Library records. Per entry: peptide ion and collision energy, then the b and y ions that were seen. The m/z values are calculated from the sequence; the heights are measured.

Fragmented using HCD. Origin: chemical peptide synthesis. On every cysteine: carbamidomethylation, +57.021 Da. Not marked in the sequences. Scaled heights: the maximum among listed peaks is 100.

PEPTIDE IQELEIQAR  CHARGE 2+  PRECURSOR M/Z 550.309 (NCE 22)
986.527 / 3.1 = y8
925.499 / 0.7 = b8
858.468 / 88.4 = y7
854.462 / 1.2 = b7
729.425 / 25.0 = y6
726.403 / 2.4 = b6
616.341 / 24.9 = y5
613.319 / 6.4 = b5
493.767 / 32.3 = y8^2
487.299 / 18.7 = y4
484.277 / 10.1 = b4
429.738 / 0.9 = y7^2
374.215 / 12.7 = y3
371.193 / 32.1 = b3
365.216 / 0.9 = y6^2
308.674 / 0.1 = y5^2
246.156 / 6.5 = y2
242.150 / 100.0 = b2
175.119 / 3.2 = y1

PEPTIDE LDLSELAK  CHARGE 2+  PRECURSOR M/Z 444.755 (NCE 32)
775.420 / 100.0 = y7
660.393 / 90.3 = y6
558.277 / 7.0 = b5
547.309 / 53.2 = y5
460.277 / 12.5 = y4
342.202 / 2.8 = b3
331.234 / 24.4 = y3
330.700 / 1.9 = y6^2
229.118 / 50.5 = b2
218.150 / 25.9 = y2
147.113 / 24.2 = y1

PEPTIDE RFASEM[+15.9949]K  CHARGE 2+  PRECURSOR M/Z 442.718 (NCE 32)
738.324 / 18.2 = b6
591.289 / 100.0 = b5
462.246 / 20.9 = b4
375.214 / 7.7 = b3
294.148 / 24.8 = y2
147.113 / 37.9 = y1

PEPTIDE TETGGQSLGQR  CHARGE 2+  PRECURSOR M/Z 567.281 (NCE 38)
1032.507 / 3.8 = y10
903.464 / 100.0 = y9
802.417 / 60.1 = y8
745.395 / 28.9 = y7
688.374 / 14.1 = y6
560.315 / 41.8 = y5
473.283 / 15.2 = y4
360.199 / 28.0 = y3
332.145 / 4.2 = b3
303.178 / 4.0 = y2
231.098 / 54.4 = b2
175.119 / 14.8 = y1

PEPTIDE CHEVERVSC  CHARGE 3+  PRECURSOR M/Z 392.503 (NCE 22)
910.420 / 0.6 = b7
650.293 / 10.8 = y5
526.208 / 8.4 = b4
521.250 / 12.0 = y4
508.235 / 21.8 = y8^2
499.230 / 100.0 = b8^2
455.714 / 32.5 = b7^2
427.139 / 12.2 = b3
406.179 / 34.6 = b6^2
365.149 / 0.9 = y3
328.129 / 1.1 = b5^2
298.097 / 16.9 = b2
266.081 / 14.5 = y2
263.608 / 0.5 = b4^2
179.048 / 30.9 = y1

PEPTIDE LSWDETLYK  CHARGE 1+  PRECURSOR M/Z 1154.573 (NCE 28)
1041.489 / 21.4 = y8
1008.467 / 26.1 = b8
954.457 / 45.8 = y7
845.404 / 46.2 = b7
768.377 / 42.7 = y6
732.320 / 72.7 = b6
653.350 / 81.9 = y5
631.272 / 20.8 = b5
524.308 / 100.0 = y4
502.230 / 31.5 = b4
423.260 / 56.0 = y3
387.203 / 4.4 = b3
310.176 / 34.4 = y2
201.123 / 4.7 = b2
147.113 / 7.4 = y1

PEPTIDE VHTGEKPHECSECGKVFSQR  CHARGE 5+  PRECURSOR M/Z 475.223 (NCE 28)
821.463 / 4.9 = y7
804.830 / 3.9 = b14^2
743.824 / 6.1 = y12^2
696.304 / 8.6 = b12^2
679.303 / 11.0 = y11^2
636.346 / 33.5 = y5
631.783 / 10.1 = b11^2
612.610 / 5.7 = b16^3
599.288 / 18.0 = y10^2
588.267 / 7.3 = b10^2
579.587 / 13.2 = b15^3
574.256 / 29.9 = y14^3
555.772 / 15.8 = y9^2
537.278 / 61.4 = y4
524.246 / 11.7 = b5
508.251 / 3.8 = b9^2
496.219 / 3.9 = y12^3
491.250 / 100.0 = y8^2
464.538 / 13.7 = b12^3
453.204 / 5.1 = y11^3
443.730 / 7.5 = b8^2
411.235 / 21.4 = y7^2
392.514 / 7.6 = b10^3
390.210 / 34.6 = y3
382.724 / 4.1 = y6^2
339.170 / 7.2 = b9^3
338.182 / 5.0 = b3
327.836 / 11.6 = y8^3
303.178 / 8.1 = y2
296.156 / 2.7 = b8^3
237.135 / 32.0 = b2
175.119 / 9.5 = y1

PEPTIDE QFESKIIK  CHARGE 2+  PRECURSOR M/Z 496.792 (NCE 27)
864.519 / 16.1 = y7
846.472 / 10.3 = b7
733.388 / 5.5 = b6
717.451 / 59.7 = y6
620.304 / 2.5 = b5
588.408 / 49.7 = y5
501.376 / 14.1 = y4
492.209 / 1.7 = b4
432.763 / 15.9 = y7^2
423.740 / 6.3 = b7^2
405.177 / 6.0 = b3
373.281 / 20.4 = y3
367.198 / 0.7 = b6^2
359.229 / 8.9 = y6^2
294.708 / 8.2 = y5^2
276.134 / 18.3 = b2
260.197 / 49.9 = y2
147.113 / 100.0 = y1

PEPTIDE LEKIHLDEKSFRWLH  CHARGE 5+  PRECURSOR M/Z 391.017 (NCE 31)
973.537 / 1.7 = y7
845.442 / 10.4 = y6
758.410 / 5.5 = y5
734.378 / 2.6 = y11^2
665.849 / 13.5 = y10^2
621.372 / 4.8 = b5
611.341 / 3.5 = y4
609.307 / 17.2 = y9^2
570.314 / 2.1 = y13^3
551.793 / 12.8 = y8^2
527.616 / 5.7 = y12^3
489.921 / 23.4 = y11^3
487.272 / 12.4 = y7^2
455.240 / 3.0 = y3
444.235 / 8.7 = y10^3
425.245 / 11.0 = b7^2
423.224 / 38.0 = y6^2
406.540 / 1.6 = y9^3
379.708 / 9.0 = y5^2
371.229 / 1.9 = b3
368.198 / 6.2 = y8^3
325.184 / 2.0 = y7^3
311.190 / 2.0 = b5^2
306.174 / 3.0 = y4^2
269.161 / 7.8 = y2
243.134 / 5.6 = b2
156.077 / 100.0 = y1